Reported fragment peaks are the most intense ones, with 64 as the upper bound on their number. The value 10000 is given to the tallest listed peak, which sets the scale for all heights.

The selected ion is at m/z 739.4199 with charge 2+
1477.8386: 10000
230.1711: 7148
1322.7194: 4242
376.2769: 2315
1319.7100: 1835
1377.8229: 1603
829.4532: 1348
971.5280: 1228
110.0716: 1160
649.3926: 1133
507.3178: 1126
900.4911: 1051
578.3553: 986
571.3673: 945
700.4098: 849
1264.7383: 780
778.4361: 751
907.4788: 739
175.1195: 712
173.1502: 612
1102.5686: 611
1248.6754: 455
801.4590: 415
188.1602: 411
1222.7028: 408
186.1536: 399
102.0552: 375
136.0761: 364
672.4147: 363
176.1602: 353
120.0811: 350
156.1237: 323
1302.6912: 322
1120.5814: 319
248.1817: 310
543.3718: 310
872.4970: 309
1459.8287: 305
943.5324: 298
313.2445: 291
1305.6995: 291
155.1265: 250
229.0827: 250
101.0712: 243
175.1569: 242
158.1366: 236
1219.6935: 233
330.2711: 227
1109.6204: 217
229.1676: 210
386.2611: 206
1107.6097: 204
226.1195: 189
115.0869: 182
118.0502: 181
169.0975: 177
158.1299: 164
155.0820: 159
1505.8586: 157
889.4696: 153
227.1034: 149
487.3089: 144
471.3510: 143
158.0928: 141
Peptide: [+229.1629]-LK[+100.0160]EEAAMK[+229.1629] [0.90]
PTMs: a TMT 6/10/11-plex tag on the N-terminus, succinylation on K2 and a TMT 6/10/11-plex tag on K8 | Formula: C59[13C]8H114N12[15N]2O20S | Theoretical neutral mass: 1476.8264 Da | Intensity explained: 62% | Protein's organism: Homo sapiens | Measured neutral mass: 1476.825 Da | Residues whose order the peaks leave open: L1-K2
Ions assigned: 1477.8386 prec, 230.1711 intact tag, 376.2769 y1, 829.4532 b4, 971.5280 b6, 649.3926 y4, 507.3178 y2, 900.4911 b5, 578.3553 y3, 571.3673 b2, 700.4098 b3, 778.4361 y5, 907.4788 y6, 1102.5686 b7, 801.4590 a4, 102.0552 imm(E), 672.4147 a3, 543.3718 a2, 872.4970 a5, 943.5324 a6, 889.4696 y6-H2O

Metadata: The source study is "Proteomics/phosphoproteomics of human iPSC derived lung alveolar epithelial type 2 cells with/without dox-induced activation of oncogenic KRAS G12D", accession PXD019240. Sampled organism(s): Homo sapiens. Human iPSC-derived alveolar epithelial type 2 cells (iAEC2s) engineered with a doxycycline-inducible oncogenic KRAS G12D cassette were used to model the earliest events of lung adenocarcinoma initiation. Dox-exposed and vehicle-exposed cells were compared by TMT-labelled deep proteomics and phosphoproteomics; all eight samples were pooled in one TMT set, so every run holds both conditions. Digested with trypsin. Spectra were acquired on Q Exactive HF-X. The peak lists were processed by MaxQuant, which moves fragments of known charge to their 1+ m/z.